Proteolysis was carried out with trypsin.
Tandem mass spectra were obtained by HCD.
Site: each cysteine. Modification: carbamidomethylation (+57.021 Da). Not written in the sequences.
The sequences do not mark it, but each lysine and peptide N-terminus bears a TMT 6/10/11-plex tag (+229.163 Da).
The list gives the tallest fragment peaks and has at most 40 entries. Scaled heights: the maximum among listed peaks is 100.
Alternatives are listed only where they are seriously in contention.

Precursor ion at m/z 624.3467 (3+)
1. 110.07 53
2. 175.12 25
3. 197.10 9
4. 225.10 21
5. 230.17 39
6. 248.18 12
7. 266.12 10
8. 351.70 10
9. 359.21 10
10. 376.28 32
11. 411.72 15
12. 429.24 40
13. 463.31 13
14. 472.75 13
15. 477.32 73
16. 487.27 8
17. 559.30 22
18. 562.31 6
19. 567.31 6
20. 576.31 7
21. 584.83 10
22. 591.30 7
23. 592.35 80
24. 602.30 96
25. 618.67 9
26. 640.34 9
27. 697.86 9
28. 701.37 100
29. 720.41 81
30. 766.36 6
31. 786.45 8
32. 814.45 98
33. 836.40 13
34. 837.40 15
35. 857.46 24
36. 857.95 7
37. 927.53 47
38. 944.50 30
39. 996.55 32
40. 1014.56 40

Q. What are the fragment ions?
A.
376.28  y1
477.32  y2
592.35  y3
720.41  y4
857.46  y5
429.24  y5++
944.50  y6
472.75  y6++
359.21  b1
487.27  b2
602.30  b3
701.37  b4
814.45  b5
927.53  b6
1014.56  b7
576.31  b8++
640.34  b9++
697.86  b10++
351.70  y4-H2O++
996.55  b7-H2O
567.31  b8-H2O++
786.45  a5
618.67  p-NH3+++
197.10  int. SH-CO
225.10  int. SH
266.12  int. HQ
110.07  imm H
230.17  whole tag

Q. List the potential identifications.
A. EQDVLLSHQDTK, very high, 99%

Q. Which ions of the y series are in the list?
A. y1, y2, y3, y4, y5 and y6.

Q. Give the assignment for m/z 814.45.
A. The signal at m/z 814.45 is annotated b5: the first 5 residues (EQDVL), charge 1+.

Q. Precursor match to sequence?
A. Calculation gives m/z 624.3473, hence an error of -1.0 ppm.